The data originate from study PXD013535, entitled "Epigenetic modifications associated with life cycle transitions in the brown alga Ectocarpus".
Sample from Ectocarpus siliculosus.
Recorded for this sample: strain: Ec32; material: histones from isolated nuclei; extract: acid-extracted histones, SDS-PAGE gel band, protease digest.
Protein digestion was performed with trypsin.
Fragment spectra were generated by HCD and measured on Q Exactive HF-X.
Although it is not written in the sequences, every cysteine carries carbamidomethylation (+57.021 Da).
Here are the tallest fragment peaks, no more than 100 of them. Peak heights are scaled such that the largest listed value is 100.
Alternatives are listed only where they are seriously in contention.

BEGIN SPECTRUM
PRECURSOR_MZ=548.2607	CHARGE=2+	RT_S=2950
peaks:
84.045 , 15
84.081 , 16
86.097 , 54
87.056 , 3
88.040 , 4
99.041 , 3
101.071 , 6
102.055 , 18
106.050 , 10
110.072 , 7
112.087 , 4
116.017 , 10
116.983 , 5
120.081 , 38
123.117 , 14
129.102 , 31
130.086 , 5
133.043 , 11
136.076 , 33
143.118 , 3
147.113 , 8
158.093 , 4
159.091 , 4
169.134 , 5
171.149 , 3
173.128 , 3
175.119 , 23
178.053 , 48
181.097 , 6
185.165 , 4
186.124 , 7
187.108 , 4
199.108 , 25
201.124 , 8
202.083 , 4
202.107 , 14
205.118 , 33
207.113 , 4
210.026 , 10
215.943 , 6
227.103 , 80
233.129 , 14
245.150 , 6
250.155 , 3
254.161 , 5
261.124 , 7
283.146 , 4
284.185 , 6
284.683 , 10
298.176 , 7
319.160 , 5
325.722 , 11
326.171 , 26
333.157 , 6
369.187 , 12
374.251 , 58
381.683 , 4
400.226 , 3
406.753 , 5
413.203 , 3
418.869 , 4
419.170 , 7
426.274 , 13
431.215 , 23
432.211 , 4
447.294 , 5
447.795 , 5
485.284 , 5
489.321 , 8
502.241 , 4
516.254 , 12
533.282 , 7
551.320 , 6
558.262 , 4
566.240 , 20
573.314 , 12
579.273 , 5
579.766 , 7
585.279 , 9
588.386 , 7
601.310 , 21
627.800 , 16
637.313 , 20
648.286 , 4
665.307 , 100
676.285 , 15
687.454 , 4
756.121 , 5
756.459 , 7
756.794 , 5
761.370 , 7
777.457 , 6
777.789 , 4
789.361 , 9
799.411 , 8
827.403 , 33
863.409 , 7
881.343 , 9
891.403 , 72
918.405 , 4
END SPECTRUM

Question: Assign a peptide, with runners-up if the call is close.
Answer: RM[+15.9949]DFVPEVS (99%)

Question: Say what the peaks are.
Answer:
m/z 84.045: E-H2O immonium
m/z 88.040: y1-H2O
m/z 102.055: E immonium
m/z 106.050: y1
m/z 112.087: R-NH3 immonium
m/z 120.081: F immonium
m/z 187.108: y2-H2O
m/z 205.118: y2
m/z 326.171: int(VPE)
m/z 333.157: b5(2+)
m/z 381.683: b6(2+)
m/z 413.203: y4-H2O
m/z 419.170: b3
m/z 431.215: y4
m/z 502.241: b4-CH4SO
m/z 566.240: b4
m/z 601.310: b5-CH4SO
m/z 637.313: a5
m/z 648.286: b5-NH3
m/z 665.307: b5
m/z 827.403: b7-CH4SO
m/z 863.409: a7
m/z 891.403: b7

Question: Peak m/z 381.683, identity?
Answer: m/z 381.683 = b6(2+); the first 6 residues (RMDFVP), charge 2+.

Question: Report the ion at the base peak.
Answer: m/z 665.307 is assigned as b5, that is, the first 5 residues (RMDFV), charge 1+.

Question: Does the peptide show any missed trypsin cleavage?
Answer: 1; cleavage was missed after R1.

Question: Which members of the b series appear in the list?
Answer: b3, b4, b5, b6 and b7.